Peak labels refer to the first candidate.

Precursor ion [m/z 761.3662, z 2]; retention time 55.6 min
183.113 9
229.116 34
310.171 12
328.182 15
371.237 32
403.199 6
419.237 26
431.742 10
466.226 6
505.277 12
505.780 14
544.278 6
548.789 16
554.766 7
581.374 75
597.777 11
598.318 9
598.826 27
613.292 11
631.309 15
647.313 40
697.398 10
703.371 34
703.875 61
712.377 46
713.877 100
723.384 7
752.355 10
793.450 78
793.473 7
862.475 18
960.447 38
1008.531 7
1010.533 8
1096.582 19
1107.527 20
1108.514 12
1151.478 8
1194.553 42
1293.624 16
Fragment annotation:
m/z 371.237: y3 +PVR
m/z 581.374: y5 +PL
m/z 793.450: y7 +PD
m/z 960.447: y8 +S(ph)
m/z 1107.527: y9 +F
m/z 1194.553: y10 +S
m/z 597.777: y10^2+
m/z 1293.624: y11 +V
m/z 647.313: y11^2+
m/z 229.116: b2 +EV
m/z 328.182: b3 +V
m/z 1151.478: b10
m/z 862.475: y8-98
m/z 431.742: y8-98^2+
m/z 505.277: y9-98^2+
m/z 1096.582: y10-98
m/z 548.789: y10-98^2+
m/z 598.318: y11-98^2+
m/z 310.171: b3-18
m/z 544.278: b5-18
m/z 631.309: b6-98
m/z 712.377: p-98^2+
m/z 752.355: p-18^2+
m/z 505.780: y9-98^2+ isotope
Potential peptides:
1. EVVSFS(ph)PDPLPVR (0.99)
Precursor error: -6.4 ppm
Share of listed intensity explained: 64%
Backbone bonds with an ion: 7 of 12
Protein: Cytosolic endo-beta-N-acetylglucosaminidase (ENGASE, Q8NFI3)
Residues: 61-73
Taxon: Homo sapiens
Neutral mass: 1520.718 Da

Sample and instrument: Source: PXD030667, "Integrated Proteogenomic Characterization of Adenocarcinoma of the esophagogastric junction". The origin of the sample is Homo sapiens. Proteins were subjected to digestion with trypsin. The peptides were measured on autoflex.